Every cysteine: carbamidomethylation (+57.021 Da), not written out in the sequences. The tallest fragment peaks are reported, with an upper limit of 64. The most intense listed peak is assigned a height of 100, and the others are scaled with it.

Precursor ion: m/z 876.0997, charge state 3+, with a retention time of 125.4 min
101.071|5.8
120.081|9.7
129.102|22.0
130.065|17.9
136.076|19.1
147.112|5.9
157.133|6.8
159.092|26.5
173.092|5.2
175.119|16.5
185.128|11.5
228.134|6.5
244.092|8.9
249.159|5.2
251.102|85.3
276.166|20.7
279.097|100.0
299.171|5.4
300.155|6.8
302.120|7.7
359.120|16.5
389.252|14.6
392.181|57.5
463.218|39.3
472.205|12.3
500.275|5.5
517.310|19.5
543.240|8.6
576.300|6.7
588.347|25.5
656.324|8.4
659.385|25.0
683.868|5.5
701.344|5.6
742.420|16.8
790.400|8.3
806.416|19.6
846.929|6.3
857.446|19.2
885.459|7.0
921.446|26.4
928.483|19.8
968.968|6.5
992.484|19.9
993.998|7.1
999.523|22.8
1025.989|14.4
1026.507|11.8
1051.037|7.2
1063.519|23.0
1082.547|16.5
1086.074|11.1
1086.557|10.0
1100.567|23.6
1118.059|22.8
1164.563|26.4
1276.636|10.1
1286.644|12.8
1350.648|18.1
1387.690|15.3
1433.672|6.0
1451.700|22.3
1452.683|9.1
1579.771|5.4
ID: DYIALNEDLKTWTAADM[Oxidation]AAQITR, fair, 75%; or DYLALNEDLKTWTAADM[Oxidation]AAQITR, speculative, 25%
Observed mass: 2625.277 Da
Matched peaks under the best match: 279.097 b2 | 251.102 a2 | 392.181 b3 | 463.218 b4 | 159.092 imm(W) | 921.446 y8 | 1164.563 y11 | 588.347 y5 | 659.385 y6 | 1100.567 y11-CH4SO | 1063.519 y10 | 999.523 y10-CH4SO | 1118.059 y20^2 | 1451.700 y13 | 276.166 y2 | 992.484 y9 | 928.483 y9-CH4SO | 806.416 y7 | 517.310 y4 | 857.446 y8-CH4SO | 136.076 imm(Y) | 1350.648 y12 | 742.420 y7-CH4SO | 175.119 y1 | 1082.547 y19^2 | 359.120 NED internal | 1387.690 y13-CH4SO | 389.252 y3 | 1025.989 y18^2 | 1286.644 y12-CH4SO | 472.205 LNED internal | 185.128 IA internal | 1276.636 b11 | 244.092 NE internal | 790.400 y14^2 | 993.998 y18-CH4SO^2 | 157.133 IA-CO internal | 576.300 b5 | 968.968 y17^2 | 228.134 LN internal | 846.929 y15^2 | 1433.672 y13-H2O | 101.071 imm(Q) | 500.275 y4-NH3 | 299.171 ALN internal | 1579.771 y14 | 173.092 TA internal

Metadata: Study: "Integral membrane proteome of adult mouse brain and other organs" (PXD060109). The sample was sourced from Mus musculus. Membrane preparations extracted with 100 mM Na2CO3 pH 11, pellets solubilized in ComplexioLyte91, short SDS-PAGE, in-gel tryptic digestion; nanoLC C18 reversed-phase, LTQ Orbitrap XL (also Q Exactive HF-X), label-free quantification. The sample: genotype: wild type; material: spleen; extract: integral membrane fraction (carbonate-extracted); time: adult. Peptides were produced with trypsin as the protease.